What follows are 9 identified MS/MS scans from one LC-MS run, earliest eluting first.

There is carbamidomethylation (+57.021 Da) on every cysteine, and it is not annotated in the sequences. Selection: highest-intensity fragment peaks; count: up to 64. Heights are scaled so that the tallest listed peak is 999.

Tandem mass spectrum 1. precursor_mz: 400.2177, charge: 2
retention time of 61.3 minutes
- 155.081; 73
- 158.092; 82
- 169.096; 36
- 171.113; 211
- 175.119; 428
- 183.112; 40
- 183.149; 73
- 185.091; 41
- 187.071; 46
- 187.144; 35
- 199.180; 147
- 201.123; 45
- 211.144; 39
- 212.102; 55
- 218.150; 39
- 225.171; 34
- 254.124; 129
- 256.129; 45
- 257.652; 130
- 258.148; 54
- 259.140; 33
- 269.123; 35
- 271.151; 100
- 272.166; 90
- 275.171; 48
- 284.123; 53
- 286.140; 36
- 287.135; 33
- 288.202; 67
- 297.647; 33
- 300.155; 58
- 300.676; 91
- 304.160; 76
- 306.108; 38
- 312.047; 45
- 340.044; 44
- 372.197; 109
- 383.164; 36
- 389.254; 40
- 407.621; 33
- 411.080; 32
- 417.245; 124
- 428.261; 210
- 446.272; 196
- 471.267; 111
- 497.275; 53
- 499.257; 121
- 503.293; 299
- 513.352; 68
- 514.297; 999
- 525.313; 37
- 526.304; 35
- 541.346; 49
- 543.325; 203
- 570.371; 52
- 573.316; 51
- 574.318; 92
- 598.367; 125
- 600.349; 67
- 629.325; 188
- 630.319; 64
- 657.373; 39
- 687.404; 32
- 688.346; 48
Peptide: GIDPLER (99%)
PTMs: none; Precursor error: -3.4 ppm; Bonds covered: 5 of 6; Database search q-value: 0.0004; Precursor neutral mass: 798.421 Da
Fragment ions: 175.119: y1 | 304.160: y2 | 417.245: y3 | 514.297: y4 | 257.652: y4 2+ | 629.325: y5 | 171.113: b2 | 286.140: b3 | 158.092: y1-NH3 | 287.135: y2-NH3 | 497.275: y4-NH3 | 258.148: a3
Probably co-isolated: RLSALGPGGLTR, charge 3, m/z 399.91; its peaks: 428.261: b4 | 446.272: y4 | 503.293: y5 | 541.346: b5 | 598.367: b6 | 600.349: y6

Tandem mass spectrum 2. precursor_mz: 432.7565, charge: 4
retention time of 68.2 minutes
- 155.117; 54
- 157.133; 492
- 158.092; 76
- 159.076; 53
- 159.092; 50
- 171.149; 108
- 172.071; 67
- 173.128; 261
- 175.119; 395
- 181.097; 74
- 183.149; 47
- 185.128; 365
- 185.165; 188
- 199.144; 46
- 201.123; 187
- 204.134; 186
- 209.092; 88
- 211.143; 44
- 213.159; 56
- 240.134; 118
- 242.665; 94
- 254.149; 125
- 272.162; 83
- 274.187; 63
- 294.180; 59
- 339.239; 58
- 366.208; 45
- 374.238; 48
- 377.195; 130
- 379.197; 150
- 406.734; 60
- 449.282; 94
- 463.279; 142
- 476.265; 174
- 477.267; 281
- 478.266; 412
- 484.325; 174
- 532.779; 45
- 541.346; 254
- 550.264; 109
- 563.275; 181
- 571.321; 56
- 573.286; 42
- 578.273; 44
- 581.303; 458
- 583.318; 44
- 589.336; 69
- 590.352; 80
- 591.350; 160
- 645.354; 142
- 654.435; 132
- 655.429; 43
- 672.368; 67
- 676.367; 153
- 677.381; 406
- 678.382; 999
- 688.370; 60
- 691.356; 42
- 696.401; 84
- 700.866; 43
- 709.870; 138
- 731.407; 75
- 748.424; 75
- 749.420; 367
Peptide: TKDTRPLLLTGTGGIGK (90%)
PTMs: none; Precursor error: +1.6 ppm; Bonds covered: 5 of 16; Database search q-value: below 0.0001; Taxon: Ruegeria pomeroyi; Precursor neutral mass: 1726.997 Da
Fragment ions: 204.134: y2 | 374.238: y4 | 589.336: y7 | 406.734: b7 2+ | 463.279: b8 2+ | 571.321: y7-H2O | 672.368: y8-H2O

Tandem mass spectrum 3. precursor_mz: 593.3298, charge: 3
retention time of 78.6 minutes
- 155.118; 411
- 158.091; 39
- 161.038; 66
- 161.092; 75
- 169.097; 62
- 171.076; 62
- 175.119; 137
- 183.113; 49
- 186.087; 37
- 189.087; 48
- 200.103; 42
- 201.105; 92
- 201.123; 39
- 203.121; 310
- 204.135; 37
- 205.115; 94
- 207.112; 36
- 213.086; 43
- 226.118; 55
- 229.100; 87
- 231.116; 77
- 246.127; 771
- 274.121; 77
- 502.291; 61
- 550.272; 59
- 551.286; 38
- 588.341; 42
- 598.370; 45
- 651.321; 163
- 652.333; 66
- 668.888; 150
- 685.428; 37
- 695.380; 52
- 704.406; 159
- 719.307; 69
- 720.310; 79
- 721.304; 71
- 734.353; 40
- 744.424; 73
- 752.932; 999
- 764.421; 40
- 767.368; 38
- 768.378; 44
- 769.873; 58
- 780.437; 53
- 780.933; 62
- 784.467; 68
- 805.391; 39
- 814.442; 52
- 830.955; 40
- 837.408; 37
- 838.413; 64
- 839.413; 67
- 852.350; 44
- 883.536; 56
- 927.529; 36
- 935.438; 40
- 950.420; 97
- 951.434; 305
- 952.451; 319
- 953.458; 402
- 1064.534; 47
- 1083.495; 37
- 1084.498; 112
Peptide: CIPAGPLREPVATGLAR (90%)
PTMs: only the fixed ones; Precursor error: +0.4 ppm; Bonds covered: 6 of 16; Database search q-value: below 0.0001; Taxon: Ruegeria pomeroyi; Precursor neutral mass: 1776.968 Da
Fragment ions: 175.119: y1 | 588.341: y6 | 784.467: y8 | 668.888: y13 2+ | 704.406: y14 2+ | 752.932: y15 2+ | 502.291: y15 3+ | 274.121: b2 | 158.091: y1-NH3 | 744.424: y15-NH3 2+ | 246.127: a2 | 226.118: int PAG

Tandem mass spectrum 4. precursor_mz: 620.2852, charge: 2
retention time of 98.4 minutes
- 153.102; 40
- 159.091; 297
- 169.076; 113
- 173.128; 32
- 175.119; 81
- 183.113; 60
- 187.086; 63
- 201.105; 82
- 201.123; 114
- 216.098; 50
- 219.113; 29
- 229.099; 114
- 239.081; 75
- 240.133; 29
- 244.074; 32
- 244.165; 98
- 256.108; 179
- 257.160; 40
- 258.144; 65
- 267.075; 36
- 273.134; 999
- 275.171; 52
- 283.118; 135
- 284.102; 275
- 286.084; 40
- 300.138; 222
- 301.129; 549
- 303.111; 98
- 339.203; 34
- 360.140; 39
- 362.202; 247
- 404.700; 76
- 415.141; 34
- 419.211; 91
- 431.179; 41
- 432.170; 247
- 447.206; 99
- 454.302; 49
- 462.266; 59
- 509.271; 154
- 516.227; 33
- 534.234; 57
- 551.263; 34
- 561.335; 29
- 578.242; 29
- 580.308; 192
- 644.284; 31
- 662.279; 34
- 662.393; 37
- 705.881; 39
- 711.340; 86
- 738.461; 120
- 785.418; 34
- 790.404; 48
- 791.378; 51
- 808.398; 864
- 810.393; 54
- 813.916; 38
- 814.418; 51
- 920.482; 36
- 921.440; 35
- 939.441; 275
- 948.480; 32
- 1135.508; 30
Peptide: NWMPMAFSQK (99%)
PTMs: none; Precursor error: -1.4 ppm; Bonds covered: 6 of 9; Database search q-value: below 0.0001; Taxon: Ruegeria pomeroyi; Precursor neutral mass: 1238.556 Da
Fragment ions: 275.171: y2 | 362.202: y3 | 509.271: y4 | 580.308: y5 | 808.398: y7 | 404.700: y7 2+ | 939.441: y8 | 301.129: b2 | 432.170: b3 | 257.160: y2-H2O | 258.144: y2-NH3 | 791.378: y7-NH3 | 283.118: b2-H2O | 284.102: b2-NH3 | 415.141: b3-NH3 | 273.134: a2 | 201.105: int MP-CO | 216.098: int SQ | 219.113: int AF | 229.099: int MP | 300.138: int PMA | 360.140: int MPM | 431.179: int MPMA | 447.206: int PMAF | 534.234: int PMAFS | 159.091: imm W

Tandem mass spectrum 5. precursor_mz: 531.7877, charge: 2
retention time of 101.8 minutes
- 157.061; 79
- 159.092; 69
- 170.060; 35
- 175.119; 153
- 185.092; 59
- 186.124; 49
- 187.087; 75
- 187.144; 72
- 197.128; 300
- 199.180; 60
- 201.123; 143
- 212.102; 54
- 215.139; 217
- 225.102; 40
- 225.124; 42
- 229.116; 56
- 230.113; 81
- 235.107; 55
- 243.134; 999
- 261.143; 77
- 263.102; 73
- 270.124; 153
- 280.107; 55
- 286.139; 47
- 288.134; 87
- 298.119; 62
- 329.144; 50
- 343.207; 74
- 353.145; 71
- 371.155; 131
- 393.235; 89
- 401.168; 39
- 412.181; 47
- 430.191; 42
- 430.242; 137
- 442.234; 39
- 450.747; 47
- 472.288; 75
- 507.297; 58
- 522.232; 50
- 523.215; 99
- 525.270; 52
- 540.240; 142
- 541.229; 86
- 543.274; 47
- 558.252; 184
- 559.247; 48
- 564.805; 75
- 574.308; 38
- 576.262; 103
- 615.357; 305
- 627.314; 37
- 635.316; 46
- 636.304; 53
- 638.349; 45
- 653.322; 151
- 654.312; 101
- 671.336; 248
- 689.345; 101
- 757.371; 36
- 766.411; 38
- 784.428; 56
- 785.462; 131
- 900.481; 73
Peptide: QTTGSTILEL (90%)
PTMs: none; Precursor error: +0.4 ppm; Bonds covered: 4 of 9; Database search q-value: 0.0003; Taxon: Ruegeria pomeroyi; Precursor neutral mass: 1061.561 Da
Fragment ions: 261.143: y2 | 230.113: b2 | 576.262: b6 | 689.345: b7 | 243.134: y2-H2O | 212.102: b2-H2O | 371.155: b4-NH3 | 558.252: b6-H2O | 671.336: b7-H2O | 784.428: b8-H2O

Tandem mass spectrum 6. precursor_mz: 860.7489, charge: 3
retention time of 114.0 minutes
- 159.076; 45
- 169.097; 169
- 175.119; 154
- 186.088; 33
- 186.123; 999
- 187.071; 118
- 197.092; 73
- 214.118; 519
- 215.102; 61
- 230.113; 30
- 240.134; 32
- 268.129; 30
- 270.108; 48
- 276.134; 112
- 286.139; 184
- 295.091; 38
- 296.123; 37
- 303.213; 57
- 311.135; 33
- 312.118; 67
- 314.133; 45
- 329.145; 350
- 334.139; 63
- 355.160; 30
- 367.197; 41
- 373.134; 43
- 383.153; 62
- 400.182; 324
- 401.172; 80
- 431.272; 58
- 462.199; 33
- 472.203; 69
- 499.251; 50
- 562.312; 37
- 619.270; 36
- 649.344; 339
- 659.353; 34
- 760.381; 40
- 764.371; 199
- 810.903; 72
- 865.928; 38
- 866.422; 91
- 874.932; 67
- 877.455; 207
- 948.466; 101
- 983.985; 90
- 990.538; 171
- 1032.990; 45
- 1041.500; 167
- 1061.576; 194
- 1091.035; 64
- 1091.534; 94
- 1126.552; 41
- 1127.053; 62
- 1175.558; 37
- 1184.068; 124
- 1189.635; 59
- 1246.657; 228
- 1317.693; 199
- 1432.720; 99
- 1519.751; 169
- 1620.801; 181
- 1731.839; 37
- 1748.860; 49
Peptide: NVDAVDAFQTSDAGQALLDSMQKR (99%)
PTMs: none; Precursor error: -1.4 ppm; Bonds covered: 22 of 23; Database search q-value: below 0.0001; Taxon: Ruegeria pomeroyi; Precursor neutral mass: 2579.225 Da
Fragment ions: 175.119: y1 | 303.213: y2 | 431.272: y3 | 562.312: y4 | 649.344: y5 | 764.371: y6 | 877.455: y7 | 990.538: y8 | 1061.576: y9 | 1189.635: y10 | 1246.657: y11 | 1317.693: y12 | 659.353: y12 2+ | 1432.720: y13 | 1519.751: y14 | 760.381: y14 2+ | 1620.801: y15 | 810.903: y15 2+ | 1748.860: y16 | 874.932: y16 2+ | 948.466: y17 2+ | 983.985: y18 2+ | 1041.500: y19 2+ | 1091.035: y20 2+ | 1126.552: y21 2+ | 1184.068: y22 2+ | 214.118: b2 | 329.145: b3 | 400.182: b4 | 499.251: b5 | 1731.839: y16-NH3 | 865.928: y16-H2O 2+ | 866.422: y16-NH3 2+ | 1032.990: y19-NH3 2+ | 1175.558: y22-NH3 2+ | 197.092: b2-NH3 | 311.135: b3-H2O | 312.118: b3-NH3 | 383.153: b4-NH3 | 186.123: a2 | 159.076: int DA-CO | 186.088: int GQ | 187.071: int DA | 215.102: int VD | 230.113: int QT | 276.134: int FQ | 286.139: int VDA | 334.139: int DAF | 462.199: int DAFQ | 1091.534: y20 2+ 13C | 1127.053: y21 2+ 13C

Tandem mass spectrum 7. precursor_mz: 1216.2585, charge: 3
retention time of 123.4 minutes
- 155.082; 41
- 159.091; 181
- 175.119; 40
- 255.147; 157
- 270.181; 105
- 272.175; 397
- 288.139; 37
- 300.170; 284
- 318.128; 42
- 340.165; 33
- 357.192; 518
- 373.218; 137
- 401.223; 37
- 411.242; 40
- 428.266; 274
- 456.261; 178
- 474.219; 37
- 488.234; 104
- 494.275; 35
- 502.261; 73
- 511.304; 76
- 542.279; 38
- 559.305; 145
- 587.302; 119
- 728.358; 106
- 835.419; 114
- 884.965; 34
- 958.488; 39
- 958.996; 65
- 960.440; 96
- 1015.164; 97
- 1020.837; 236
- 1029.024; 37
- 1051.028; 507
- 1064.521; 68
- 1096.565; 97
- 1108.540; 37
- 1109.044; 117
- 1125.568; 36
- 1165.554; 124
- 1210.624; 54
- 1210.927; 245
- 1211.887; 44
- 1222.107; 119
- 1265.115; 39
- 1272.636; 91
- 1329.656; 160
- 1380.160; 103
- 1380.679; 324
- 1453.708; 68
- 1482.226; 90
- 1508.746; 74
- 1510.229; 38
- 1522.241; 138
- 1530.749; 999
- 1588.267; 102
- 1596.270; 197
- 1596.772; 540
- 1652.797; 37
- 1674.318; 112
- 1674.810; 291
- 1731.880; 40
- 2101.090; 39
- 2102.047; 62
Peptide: WLGVMPGFTNTLNDGQFVGTCVRPGLTPEETPR (99%)
PTMs: only the fixed ones; Precursor error: -4.7 ppm; Bonds covered: 23 of 32; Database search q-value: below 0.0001; Taxon: Ruegeria pomeroyi; Precursor neutral mass: 3645.754 Da
Fragment ions: 175.119: y1 | 272.175: y2 | 373.218: y3 | 502.261: y4 | 728.358: y6 | 1096.565: y10 | 835.419: y15 2+ | 884.965: y16 2+ | 958.488: y17 2+ | 1051.028: y19 2+ | 1108.540: y20 2+ | 1165.554: y21 2+ | 1222.107: y22 2+ | 1272.636: y23 2+ | 1329.656: y24 2+ | 1380.160: y25 2+ | 1453.708: y26 2+ | 1482.226: y27 2+ | 1530.749: y28 2+ | 1596.270: y29 2+ | 1674.318: y31 2+ | 300.170: b2 | 357.192: b3 | 456.261: b4 | 587.302: b5 | 1508.746: b28 2+ | 255.147: y2-NH3 | 1652.797: y15-NH3 | 1522.241: y28-NH3 2+ | 428.266: a4 | 559.305: a5 | 155.082: int PG | 270.181: int LGV | 288.139: int GVM | 401.223: int LGVM | 159.091: imm W | 958.996: y17 2+ 13C | 1596.772: y29 2+ 13C | 1674.810: y31 2+ 13C

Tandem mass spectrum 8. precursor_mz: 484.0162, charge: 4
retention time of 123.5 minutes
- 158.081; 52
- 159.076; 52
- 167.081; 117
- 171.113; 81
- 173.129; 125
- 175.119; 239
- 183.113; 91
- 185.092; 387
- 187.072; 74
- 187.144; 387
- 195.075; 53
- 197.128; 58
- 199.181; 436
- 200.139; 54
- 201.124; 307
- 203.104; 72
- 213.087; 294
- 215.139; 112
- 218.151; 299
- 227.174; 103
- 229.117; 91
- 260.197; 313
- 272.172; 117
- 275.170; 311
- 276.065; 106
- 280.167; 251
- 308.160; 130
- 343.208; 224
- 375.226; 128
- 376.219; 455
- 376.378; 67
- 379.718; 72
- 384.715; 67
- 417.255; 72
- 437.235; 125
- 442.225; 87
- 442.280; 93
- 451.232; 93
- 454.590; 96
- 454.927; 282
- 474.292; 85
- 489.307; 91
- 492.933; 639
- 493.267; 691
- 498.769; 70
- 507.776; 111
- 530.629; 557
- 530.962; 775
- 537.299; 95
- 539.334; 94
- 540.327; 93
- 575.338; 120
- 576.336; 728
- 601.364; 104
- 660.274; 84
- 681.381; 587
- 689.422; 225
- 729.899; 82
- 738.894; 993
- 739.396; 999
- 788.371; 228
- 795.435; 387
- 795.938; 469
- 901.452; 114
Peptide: ETLLDCLRDKLSLTGAK (99%)
PTMs: only the fixed ones; Precursor error: +0.4 ppm; Bonds covered: 10 of 16; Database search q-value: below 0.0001; Taxon: Ruegeria pomeroyi; Precursor neutral mass: 1932.036 Da
Fragment ions: 218.151: y2 | 275.170: y3 | 376.219: y4 | 489.307: y5 | 576.336: y6 | 689.422: y7 | 601.364: y11 2+ | 681.381: y12 2+ | 454.590: y12 3+ | 738.894: y13 2+ | 492.933: y13 3+ | 795.435: y14 2+ | 530.629: y14 3+ | 200.139: y2-H2O | 201.124: y2-NH3 | 729.899: y13-H2O 2+ | 213.087: b2-H2O | 203.104: a2 | 159.076: int TG | 187.144: int TL-CO | 197.128: int TL-H2O | 199.181: int LL-CO | 215.139: int TL | 227.174: int LL | 229.117: int LD | 276.065: int DC | 493.267: y13 3+ 13C | 530.962: y14 3+ 13C | 739.396: y13 2+ 13C | 795.938: y14 2+ 13C

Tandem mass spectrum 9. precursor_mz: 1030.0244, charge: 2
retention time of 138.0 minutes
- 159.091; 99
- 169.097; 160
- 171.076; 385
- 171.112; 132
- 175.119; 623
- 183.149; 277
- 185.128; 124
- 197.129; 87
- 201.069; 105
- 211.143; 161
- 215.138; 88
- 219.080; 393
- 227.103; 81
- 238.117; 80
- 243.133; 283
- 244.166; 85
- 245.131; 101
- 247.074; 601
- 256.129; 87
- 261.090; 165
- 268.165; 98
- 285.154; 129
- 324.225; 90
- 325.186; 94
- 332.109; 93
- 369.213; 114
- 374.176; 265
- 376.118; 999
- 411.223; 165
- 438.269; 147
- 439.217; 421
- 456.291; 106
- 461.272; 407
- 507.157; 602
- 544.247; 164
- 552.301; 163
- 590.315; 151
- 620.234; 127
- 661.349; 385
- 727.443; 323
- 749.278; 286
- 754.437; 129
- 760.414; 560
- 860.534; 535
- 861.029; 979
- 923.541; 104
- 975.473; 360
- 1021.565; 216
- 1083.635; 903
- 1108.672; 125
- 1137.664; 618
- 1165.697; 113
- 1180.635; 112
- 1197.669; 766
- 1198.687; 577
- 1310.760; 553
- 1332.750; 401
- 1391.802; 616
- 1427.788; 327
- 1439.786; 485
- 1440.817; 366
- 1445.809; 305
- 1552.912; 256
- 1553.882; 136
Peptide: DMEMLEINPLIVAEGGSLK (99%)
PTMs: none; Precursor error: -1.7 ppm; Bonds covered: 11 of 18; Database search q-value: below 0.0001; Taxon: Ruegeria pomeroyi; Precursor neutral mass: 2058.034 Da
Fragment ions: 461.272: y5 | 590.315: y6 | 661.349: y7 | 760.414: y8 | 1083.635: y11 | 1197.669: y12 | 1310.760: y13 | 1439.786: y14 | 1552.912: y15 | 247.074: b2 | 376.118: b3 | 507.157: b4 | 620.234: b5 | 749.278: b6 | 1180.635: y12-NH3 | 219.080: a2 | 324.225: int PLI | 325.186: int INP | 374.176: int EML | 438.269: int INPL

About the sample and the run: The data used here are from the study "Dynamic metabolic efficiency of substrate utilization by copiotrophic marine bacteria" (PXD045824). The study's record names Alteromonas macleodii and Ruegeria pomeroyi DSS-3. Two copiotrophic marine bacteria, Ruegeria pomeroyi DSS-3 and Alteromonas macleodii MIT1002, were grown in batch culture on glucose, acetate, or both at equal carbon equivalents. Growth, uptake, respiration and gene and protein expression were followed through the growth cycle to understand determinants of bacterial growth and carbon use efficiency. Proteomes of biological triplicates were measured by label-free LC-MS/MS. The sample: strain: DSS-3; material: cells; medium: acetate. Digestion protease: trypsin. Instrument: Orbitrap Fusion.